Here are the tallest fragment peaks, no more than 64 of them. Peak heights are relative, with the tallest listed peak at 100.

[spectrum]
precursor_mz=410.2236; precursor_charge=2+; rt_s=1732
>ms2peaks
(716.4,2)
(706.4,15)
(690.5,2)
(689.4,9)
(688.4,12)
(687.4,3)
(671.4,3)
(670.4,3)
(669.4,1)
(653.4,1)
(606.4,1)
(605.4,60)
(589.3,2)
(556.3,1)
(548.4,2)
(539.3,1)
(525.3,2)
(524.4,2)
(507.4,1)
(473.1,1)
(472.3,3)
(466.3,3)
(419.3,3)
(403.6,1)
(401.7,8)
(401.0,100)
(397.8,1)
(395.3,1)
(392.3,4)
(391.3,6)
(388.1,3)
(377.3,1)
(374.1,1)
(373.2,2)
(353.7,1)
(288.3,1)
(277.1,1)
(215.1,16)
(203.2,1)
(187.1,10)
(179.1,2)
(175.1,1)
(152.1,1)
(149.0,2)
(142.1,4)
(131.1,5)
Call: ITGEMLR 99%
Bonds covered: 3 of 6
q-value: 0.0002
Taxon: Clostridioides difficile
Precursor neutral mass: 818.433 Da
Order taken from the database: G3-E4, M5-R7
What each peak is: 419.3 y3 +MLR; 605.4 y5 +GE; 706.4 y6 +T; 215.1 b2 +IT; 688.4 y6-H2O; 187.1 a2; 373.2 a4; 401.0 precursor-H2O^2; 606.4 y5 isotope

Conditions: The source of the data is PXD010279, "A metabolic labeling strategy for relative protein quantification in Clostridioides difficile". The biological source of the sample is Clostridioides difficile 630. Conditions of this sample: strain: 630Δerm; material: cells; extract: cytosolic protein fraction; medium: brain heart infusion (BHI) complex medium; time: late exponential phase; internal standard: 15N-labelled cells grown on 15N-CDCM. Digestion was done with trypsin. MS instrument: LTQ Orbitrap Velos | fragmentation: CID. Fragment masses are of low resolution, good to about 0.5 m/z.